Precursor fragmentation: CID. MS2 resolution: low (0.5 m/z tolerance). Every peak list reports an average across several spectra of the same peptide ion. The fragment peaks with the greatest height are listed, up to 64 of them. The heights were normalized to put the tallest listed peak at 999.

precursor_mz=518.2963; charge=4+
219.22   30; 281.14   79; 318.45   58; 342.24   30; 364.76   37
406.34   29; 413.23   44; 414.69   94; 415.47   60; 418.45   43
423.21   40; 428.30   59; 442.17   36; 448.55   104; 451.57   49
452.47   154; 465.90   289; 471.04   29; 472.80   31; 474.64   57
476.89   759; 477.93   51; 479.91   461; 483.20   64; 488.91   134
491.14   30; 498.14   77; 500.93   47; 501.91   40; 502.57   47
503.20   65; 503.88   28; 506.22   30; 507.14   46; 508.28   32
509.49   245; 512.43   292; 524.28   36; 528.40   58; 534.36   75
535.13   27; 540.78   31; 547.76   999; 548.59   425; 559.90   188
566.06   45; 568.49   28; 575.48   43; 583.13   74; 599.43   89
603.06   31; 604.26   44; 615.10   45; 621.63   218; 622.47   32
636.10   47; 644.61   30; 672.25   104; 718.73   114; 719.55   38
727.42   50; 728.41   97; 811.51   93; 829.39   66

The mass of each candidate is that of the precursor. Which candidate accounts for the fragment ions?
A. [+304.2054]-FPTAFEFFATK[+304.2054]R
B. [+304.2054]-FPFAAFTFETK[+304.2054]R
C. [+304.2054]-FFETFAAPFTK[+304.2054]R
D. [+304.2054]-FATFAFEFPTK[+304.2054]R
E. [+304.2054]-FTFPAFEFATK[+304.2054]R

C

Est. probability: 99%
Matched peaks:
m/z 414.69: y8(3+)
m/z 448.55: y9(3+)
m/z 452.47: b1
m/z 476.89: y5(2+)
m/z 512.43: y6(2+)
m/z 547.76: y7(2+)
m/z 559.90: b7(2+)
m/z 599.43: b2
m/z 621.63: y8(2+)
m/z 672.25: y9(2+)
m/z 728.41: b3
m/z 811.51: b4-H2O
m/z 829.39: b4